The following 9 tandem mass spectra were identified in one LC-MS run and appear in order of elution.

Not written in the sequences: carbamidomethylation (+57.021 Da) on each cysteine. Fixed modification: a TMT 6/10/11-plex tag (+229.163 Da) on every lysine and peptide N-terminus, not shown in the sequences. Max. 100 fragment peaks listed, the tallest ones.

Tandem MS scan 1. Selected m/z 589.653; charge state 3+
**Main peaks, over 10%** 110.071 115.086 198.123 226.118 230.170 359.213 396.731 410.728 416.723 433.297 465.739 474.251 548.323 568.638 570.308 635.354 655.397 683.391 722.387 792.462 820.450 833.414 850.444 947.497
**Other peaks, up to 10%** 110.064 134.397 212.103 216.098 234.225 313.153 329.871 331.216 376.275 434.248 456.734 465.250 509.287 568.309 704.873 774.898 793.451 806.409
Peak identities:
- 110.07: immonium H
- 198.12: int PQ-CO
- 212.10: int PN
- 216.10: int QS
- 226.12: int PQ
- 230.17: intact tag
- 331.22: a1
- 359.21: b1
- 376.28: y1
- 410.73: b5^2
- 416.72: y6-H2O^2
- 433.30: y2
- 465.25: y7-H2O^2
- 465.74: y7-NH3^2
- 474.25: y7^2
- 548.32: y3
- 570.31: b3
- 635.35: y4
- 655.40: a4
- 683.39: b4
- 704.87: y11^2
- 722.39: y5
- 820.45: b5
- 833.41: y6-NH3
- 850.44: y6
- 947.50: y7
Suggested sequence: EPNLHPQSSDGK - 99%
Residues the ladder does not order: P2-N3

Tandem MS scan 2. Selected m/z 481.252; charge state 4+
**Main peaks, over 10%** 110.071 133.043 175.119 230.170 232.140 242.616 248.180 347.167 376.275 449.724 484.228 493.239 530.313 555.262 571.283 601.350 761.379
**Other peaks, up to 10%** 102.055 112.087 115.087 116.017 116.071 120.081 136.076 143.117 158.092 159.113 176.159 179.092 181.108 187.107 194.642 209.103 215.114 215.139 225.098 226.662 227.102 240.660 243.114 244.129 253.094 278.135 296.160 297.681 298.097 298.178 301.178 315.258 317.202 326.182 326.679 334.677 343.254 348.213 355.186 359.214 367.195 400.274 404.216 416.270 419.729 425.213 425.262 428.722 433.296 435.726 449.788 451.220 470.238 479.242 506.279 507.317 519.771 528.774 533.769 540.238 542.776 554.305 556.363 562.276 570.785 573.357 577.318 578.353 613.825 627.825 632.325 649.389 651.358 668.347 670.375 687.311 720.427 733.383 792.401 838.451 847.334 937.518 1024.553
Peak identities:
- 110.07: immonium H
- 112.09: immonium R-NH3
- 133.04: immonium C(cam)
- 158.09: y1-NH3
- 159.11: int SV-CO
- 175.12: y1
- 181.11: int AH-CO
- 187.11: int SV
- 209.10: int AH
- 215.11: y2-NH3
- 225.10: int HS
- 230.17: intact tag
- 232.14: y2
- 242.62: y4^2
- 244.13: int SVG
- 253.09: int HD
- 278.14: y5^2
- 298.10: int CH
- 317.20: b1
- 334.68: y6^2
- 347.17: y3
- 416.27: b2
- 419.73: y8^2
- 449.72: b6^2
- 484.23: y4
- 493.24: b7^2
- 530.31: b3
- 533.77: b8-H2O^2
- 542.78: b8^2
- 555.26: y5
- 562.28: b9-H2O^2
- 571.28: b9^2
- 573.36: a4
- 601.35: b4
- 627.83: b10^2
- 668.35: y6
- 733.38: a5
- 761.38: b5
- 838.45: y8
- 937.52: y9
- 1024.55: y10
Suggested sequence: SVNACHSVGLLAHDGR - 99%
Protein's organism: Gallus gallus
Residues the ladder does not order: none

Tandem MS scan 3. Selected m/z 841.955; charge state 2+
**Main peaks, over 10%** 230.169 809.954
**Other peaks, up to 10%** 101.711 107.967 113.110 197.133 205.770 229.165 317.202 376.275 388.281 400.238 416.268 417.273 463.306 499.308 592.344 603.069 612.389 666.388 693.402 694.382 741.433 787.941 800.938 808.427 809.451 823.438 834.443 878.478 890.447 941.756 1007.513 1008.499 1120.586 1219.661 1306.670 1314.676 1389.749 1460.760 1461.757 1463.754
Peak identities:
- 230.17: intact tag
- 376.28: y1
- 400.24: b2-CH4SO
- 463.31: y2
- 499.31: b3-CH4SO
- 592.34: y3
- 612.39: b4-CH4SO
- 693.40: y4
- 741.43: b5-CH4SO
- 809.95: precursor-CH4SO^2
- 878.48: y6
- 1007.51: y7
- 1120.59: y8
- 1219.66: y9
Suggested sequence: M(ox)SVIEGQTESK - 90%
Protein's organism: Gallus gallus
Residues the ladder does not order: M1-S2, G6-Q7

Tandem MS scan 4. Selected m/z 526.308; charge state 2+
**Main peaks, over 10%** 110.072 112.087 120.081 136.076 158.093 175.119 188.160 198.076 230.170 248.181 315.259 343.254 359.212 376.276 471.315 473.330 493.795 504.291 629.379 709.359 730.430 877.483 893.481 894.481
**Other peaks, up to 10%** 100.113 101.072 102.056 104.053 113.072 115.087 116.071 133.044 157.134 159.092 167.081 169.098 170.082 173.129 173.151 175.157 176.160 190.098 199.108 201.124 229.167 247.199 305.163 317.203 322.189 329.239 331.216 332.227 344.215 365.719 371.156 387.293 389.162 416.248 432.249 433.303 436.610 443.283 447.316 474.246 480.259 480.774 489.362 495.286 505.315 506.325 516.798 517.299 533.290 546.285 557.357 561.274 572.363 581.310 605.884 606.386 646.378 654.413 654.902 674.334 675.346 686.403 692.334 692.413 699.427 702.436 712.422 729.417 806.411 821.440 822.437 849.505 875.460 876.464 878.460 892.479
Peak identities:
- 101.07: immonium Q
- 112.09: immonium R-NH3
- 120.08: immonium F
- 158.09: y1-NH3
- 175.12: y1
- 230.17: intact tag
- 305.16: y2-NH3
- 315.26: a1
- 322.19: y2
- 343.25: b1
- 471.32: b2
- 480.26: y4
- 517.30: precursor-H2O^2
- 572.36: b3
- 581.31: y5
- 629.38: b4
- 692.33: y6-NH3
- 702.44: a5
- 709.36: y6
- 712.42: b5-H2O
- 730.43: b5
- 849.51: a6
- 877.48: b6
Suggested sequence: LQTGTFR - 99%
Protein's organism: Gallus gallus
Residues the ladder does not order: none

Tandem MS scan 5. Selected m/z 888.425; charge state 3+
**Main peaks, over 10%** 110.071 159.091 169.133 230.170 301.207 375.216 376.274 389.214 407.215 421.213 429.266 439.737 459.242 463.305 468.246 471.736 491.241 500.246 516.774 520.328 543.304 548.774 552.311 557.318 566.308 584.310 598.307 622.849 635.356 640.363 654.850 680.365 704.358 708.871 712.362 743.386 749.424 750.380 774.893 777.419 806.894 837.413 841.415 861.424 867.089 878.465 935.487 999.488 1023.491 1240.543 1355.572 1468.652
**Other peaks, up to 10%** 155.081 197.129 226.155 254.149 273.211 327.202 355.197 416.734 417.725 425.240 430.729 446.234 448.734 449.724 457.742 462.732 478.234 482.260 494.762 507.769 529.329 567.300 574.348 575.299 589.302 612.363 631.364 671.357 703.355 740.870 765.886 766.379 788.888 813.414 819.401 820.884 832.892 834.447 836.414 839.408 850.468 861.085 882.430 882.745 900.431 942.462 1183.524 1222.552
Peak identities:
- 110.07: immonium H
- 155.08: int GP
- 159.09: immonium W
- 169.13: int PV-CO
- 197.13: int PV
- 230.17: intact tag
- 254.15: int GPV
- 273.21: a1
- 301.21: b1
- 355.20: int TGPV
- 376.27: y1
- 421.21: b5^2
- 425.24: int PVLD
- 429.27: b2
- 462.73: b6-H2O^2
- 463.31: y2
- 471.74: b6^2
- 482.26: int PVLDG
- 491.24: b7-H2O^2
- 500.25: b7^2
- 520.33: y3
- 529.33: a3
- 548.77: b8^2
- 557.32: b3
- 589.30: b9-H2O^2
- 598.31: b9^2
- 635.36: y4
- 640.36: b4-CH4SO
- 654.85: b10^2
- 703.36: b11-H2O^2
- 704.36: b4
- 712.36: b11^2
- 740.87: b12^2
- 750.38: y5
- 777.42: b5-CH4SO
- 819.40: y6-H2O
- 820.88: b13^2
- 832.89: y13^2
- 837.41: y6
- 841.42: b5
- 867.09: precursor-CH4SO^3
- 878.47: b6-CH4SO
- 882.75: precursor-NH3^3
- 935.49: b7-CH4SO
- 942.46: b6
- 999.49: b7
- 1023.49: y7
- 1183.52: y8
- 1240.54: y9
- 1355.57: y10
- 1468.65: y11
Suggested sequence: AQQM(ox)HTGPVLDGCWSDDGSK - 99%
Residues the ladder does not order: none

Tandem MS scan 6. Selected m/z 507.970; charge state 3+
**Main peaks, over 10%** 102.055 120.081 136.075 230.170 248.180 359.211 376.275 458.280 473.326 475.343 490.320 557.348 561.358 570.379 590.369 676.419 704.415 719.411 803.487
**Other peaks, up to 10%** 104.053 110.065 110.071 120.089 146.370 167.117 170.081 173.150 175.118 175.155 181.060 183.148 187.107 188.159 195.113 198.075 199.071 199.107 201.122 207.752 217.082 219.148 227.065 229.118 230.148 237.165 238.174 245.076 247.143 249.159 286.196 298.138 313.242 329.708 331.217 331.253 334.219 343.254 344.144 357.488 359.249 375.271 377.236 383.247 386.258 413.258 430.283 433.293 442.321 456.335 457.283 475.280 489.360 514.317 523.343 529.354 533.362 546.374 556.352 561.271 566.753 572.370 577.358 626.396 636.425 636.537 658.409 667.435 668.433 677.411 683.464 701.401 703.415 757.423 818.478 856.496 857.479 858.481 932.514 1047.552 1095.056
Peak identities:
- 102.06: immonium E
- 120.08: immonium F
- 201.12: int VE-CO
- 217.08: int ED-CO
- 219.15: int VF-CO
- 227.07: int ED-H2O
- 229.12: int VE
- 230.17: intact tag
- 238.17: y2^2
- 245.08: int ED
- 247.14: int VF
- 331.22: a1
- 344.14: int VED
- 359.21: b1
- 359.25: y1-NH3
- 376.28: y1
- 430.28: a2
- 458.28: b2
- 475.34: y2
- 529.35: a3
- 557.35: b3
- 590.37: y3
- 676.42: a4
- 701.40: y4-H2O
- 704.42: b4
- 719.41: y4
- 803.49: b5
- 818.48: y5
- 1047.55: b7
Suggested sequence: EVVFVEDVK - 99%
Protein's organism: Gallus gallus
Residues the ladder does not order: none
Further peaks fit a co-eluting peptide: FLAPPPPPPK, charge 3, m/z 506.99; its peaks: y2 473.33, b2 490.32, b3 561.36, y3 570.38, b4 658.41, y4 667.44

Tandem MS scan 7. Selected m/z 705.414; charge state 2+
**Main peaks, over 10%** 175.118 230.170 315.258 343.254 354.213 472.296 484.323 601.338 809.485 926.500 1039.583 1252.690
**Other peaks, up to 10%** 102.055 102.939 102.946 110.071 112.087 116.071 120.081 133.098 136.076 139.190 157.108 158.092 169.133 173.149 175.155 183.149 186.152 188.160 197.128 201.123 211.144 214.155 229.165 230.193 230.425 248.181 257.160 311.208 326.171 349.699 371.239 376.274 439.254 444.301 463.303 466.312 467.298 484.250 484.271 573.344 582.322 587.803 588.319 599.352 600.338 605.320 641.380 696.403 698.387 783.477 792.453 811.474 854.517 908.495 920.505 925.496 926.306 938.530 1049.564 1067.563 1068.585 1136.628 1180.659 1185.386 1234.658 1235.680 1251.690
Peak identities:
- 102.06: immonium E
- 112.09: immonium R-NH3
- 157.11: y1-H2O
- 158.09: y1-NH3
- 169.13: int PV-CO
- 175.12: y1
- 183.15: int PI-CO
- 197.13: int PV
- 211.14: int PI
- 230.17: intact tag
- 257.16: y2-NH3
- 315.26: a1
- 326.17: int PID
- 343.25: b1
- 354.21: y3-NH3
- 371.24: y3
- 439.25: int PIDL
- 444.30: a2
- 466.31: y4-H2O
- 467.30: y4-NH3
- 472.30: b2
- 484.32: y4
- 573.34: a3
- 582.32: y5-NH3
- 599.35: y5
- 601.34: b3
- 696.40: precursor-H2O^2
- 698.39: b4
- 783.48: a5
- 792.45: y7-NH3
- 809.49: y7
- 811.47: b5
- 908.50: b6-H2O
- 926.50: b6
- 938.53: y8
- 1039.58: b7
- 1049.56: y9-H2O
- 1067.56: y9
- 1136.63: b8
Suggested sequence: LEEPIDLPVR - 99%
Protein's organism: Gallus gallus
Residues the ladder does not order: none

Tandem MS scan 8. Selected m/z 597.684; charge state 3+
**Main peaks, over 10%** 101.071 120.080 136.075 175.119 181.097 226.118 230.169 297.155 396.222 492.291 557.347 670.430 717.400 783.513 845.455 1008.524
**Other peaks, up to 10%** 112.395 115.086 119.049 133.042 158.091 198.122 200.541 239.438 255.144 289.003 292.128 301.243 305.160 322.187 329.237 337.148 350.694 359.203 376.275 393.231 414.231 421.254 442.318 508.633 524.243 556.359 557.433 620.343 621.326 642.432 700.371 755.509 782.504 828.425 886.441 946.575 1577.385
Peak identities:
- 101.07: immonium Q
- 120.08: immonium F
- 136.08: immonium Y
- 158.09: y1-NH3
- 175.12: y1
- 198.12: int QP-CO
- 226.12: int QP
- 230.17: intact tag
- 292.13: int YQ
- 297.16: int PQA
- 301.24: a1
- 305.16: y2-NH3
- 322.19: y2
- 329.24: b1
- 350.69: y6-NH3^2
- 359.20: y6^2
- 396.22: int PQAV
- 421.25: y3
- 442.32: b2
- 492.29: y4
- 557.35: b3
- 620.34: y5
- 642.43: a4
- 670.43: b4
- 700.37: y6-NH3
- 717.40: y6
- 783.51: b5
- 828.43: y7-NH3
- 845.46: y7
- 946.58: b6
- 1008.52: y8
Suggested sequence: VLDIIYQPQAVFR - 99%
Protein's organism: Gallus gallus
Residues the ladder does not order: none

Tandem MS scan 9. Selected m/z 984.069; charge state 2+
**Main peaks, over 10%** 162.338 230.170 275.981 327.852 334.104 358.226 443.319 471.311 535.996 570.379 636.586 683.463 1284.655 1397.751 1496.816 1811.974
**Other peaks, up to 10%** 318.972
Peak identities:
- 230.17: intact tag
- 358.23: b1
- 443.32: a2
- 471.31: b2
- 570.38: b3
- 683.46: b4
- 1284.66: y11
- 1397.75: y12
- 1496.82: y13
Suggested sequence: QIVLPGILEQVVNCR - 90%
Residues the ladder does not order: P5-R15

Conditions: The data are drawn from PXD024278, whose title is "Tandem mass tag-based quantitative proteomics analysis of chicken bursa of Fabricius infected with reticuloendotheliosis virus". The sample analysed here came from Gallus gallus. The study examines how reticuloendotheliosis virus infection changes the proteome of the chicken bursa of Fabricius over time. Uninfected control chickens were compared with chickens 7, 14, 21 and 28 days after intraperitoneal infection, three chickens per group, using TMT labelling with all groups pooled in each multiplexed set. Experimental condition: strain: specific-pathogen-free chicken; material: bursa of Fabricius; fraction: 5. Protease: trypsin. The spectra come from Q Exactive Plus, and fragmentation was by HCD.